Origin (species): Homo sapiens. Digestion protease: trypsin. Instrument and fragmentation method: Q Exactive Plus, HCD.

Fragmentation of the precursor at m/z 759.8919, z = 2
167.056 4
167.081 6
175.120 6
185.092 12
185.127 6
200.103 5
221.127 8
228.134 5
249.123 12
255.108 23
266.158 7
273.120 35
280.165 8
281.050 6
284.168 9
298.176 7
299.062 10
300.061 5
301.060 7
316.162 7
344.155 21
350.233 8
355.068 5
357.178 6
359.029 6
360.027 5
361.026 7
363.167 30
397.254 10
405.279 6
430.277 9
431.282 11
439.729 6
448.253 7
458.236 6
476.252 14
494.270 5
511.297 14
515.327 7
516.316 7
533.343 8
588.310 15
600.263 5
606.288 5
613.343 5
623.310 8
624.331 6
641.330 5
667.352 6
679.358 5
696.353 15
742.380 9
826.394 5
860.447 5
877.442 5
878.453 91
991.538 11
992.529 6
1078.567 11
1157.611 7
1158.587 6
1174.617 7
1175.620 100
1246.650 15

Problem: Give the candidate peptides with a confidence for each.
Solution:
* GSQAPSLPNTSEAQK[Label:2H(4)]	99%

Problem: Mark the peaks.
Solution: 167.081 = int PS-H2O | 185.092 = int PS | 200.103 = int QA | 255.108 = b3-H2O | 273.120 = b3 | 280.165 = int PSL-H2O | 298.176 = int PSL | 316.162 = a4 | 344.155 = b4 | 350.233 = y3 | 439.729 = y8 2+ | 588.310 = y11 2+ | 600.263 = int PNTSEA | 623.310 = b7-H2O | 641.330 = b7 | 667.352 = y6 | 679.358 = y13-NH3 2+ | 860.447 = y8-H2O | 878.453 = y8 | 991.538 = y9 | 1078.567 = y10 | 1157.611 = y11-H2O | 1158.587 = y11-NH3 | 1175.620 = y11 | 1246.650 = y12

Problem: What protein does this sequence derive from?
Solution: Probable ATP-dependent RNA helicase DDX10 (DDX10, Q13206), residues 601 to 615.

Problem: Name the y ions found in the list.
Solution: y3, y6, y8, y9, y10, y11 and y12.